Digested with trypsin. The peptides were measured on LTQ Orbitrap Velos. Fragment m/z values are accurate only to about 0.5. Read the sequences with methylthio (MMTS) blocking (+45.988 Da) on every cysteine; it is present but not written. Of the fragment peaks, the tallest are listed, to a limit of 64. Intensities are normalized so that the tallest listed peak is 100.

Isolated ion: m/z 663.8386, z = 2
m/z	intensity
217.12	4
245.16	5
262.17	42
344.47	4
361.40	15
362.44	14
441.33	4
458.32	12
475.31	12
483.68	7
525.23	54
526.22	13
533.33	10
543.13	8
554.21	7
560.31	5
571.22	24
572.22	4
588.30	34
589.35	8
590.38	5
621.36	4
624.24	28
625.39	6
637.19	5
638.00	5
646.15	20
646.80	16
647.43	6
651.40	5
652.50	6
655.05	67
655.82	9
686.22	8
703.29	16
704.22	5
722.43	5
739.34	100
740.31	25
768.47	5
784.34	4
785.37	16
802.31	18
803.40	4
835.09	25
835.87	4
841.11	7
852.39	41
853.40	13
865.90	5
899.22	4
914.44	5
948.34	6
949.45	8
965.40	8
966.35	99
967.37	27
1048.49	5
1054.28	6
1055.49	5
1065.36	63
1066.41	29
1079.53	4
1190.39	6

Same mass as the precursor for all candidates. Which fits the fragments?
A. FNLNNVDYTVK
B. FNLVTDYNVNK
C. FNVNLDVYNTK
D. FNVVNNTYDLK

C

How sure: 0.99
Identified fragments:
ion	m/z
b2-NH3	245.16
b2	262.17
b3 or y6-H2O^2+	361.40
b4-NH3	458.32
b4	475.31
y8^2+	483.68
y4	525.23
y4 isotope	526.22
y9^2+	533.33
a5	560.31
b5-NH3	571.22
b5-NH3 isotope	572.22
b5	588.30
b5 isotope	589.35
y5	624.24
y5 isotope	625.39
precursor-H2O^2+	655.05
b6-NH3	686.22
b6	703.29
b6 isotope	704.22
y6-NH3	722.43
y6	739.34
y6 isotope	740.31
b7-H2O	784.34
b7-NH3	785.37
b7	802.31
b7 isotope	803.40
y7	852.39
y7 isotope	853.40
y8-NH3	949.45
b8	965.40
y8	966.35
y8 isotope	967.37
y9-NH3	1048.49
y9	1065.36
y9 isotope	1066.41
b9	1079.53